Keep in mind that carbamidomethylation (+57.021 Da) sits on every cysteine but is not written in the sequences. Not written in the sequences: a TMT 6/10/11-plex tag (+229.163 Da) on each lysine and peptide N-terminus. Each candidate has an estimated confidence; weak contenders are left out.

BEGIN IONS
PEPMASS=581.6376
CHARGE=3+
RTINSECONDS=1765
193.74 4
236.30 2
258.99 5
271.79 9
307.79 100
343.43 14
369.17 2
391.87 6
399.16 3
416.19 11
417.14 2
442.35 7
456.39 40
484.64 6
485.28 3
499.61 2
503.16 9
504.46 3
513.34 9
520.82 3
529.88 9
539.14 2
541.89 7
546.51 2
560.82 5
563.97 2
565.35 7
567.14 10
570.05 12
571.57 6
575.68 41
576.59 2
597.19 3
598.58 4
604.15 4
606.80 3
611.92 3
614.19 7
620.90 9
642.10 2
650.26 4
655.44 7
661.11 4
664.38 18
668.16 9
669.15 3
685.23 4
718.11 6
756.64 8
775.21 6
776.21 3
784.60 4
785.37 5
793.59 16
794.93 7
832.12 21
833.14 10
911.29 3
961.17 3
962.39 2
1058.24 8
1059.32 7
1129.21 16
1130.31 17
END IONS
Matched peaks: 416.19 = y4, 503.16 = y5, 604.15 = y6, 661.11 = y7, 718.11 = y8, 775.21 = y9, 832.12 = y10, 961.17 = y11, 1058.24 = y12, 529.88 = y12++, 1129.21 = y13, 565.35 = y13++, 614.19 = b3, 307.79 = b3++, 685.23 = b4, 343.43 = b4++, 911.29 = b6, 456.39 = b6++, 513.34 = b8++, 570.05 = b10++, 620.90 = b11++, 664.38 = b12++, 597.19 = b3-NH3, 668.16 = b4-NH3, 575.68 = parent-H2O+++, 417.14 = y4 isotope, 669.15 = b4-NH3 isotope, 776.21 = y9 isotope, 833.14 = y10 isotope, 1059.32 = y12 isotope
Call: RLDAPEGGGGTSPSGR 99%
Precursor mass error: -0.0 ppm
Bonds covered: 10 of 15
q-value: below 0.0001
Protein match: Protocadherin 7 (Pcdh7, A0A0A6YY83)
Species: Mus musculus

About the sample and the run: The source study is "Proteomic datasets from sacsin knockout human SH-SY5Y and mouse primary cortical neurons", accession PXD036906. Species: Mus musculus. Protein cleavage by trypsin. Tandem mass spectra were obtained by CID. Fragments were measured at unit resolution, so match them within 0.5 m/z.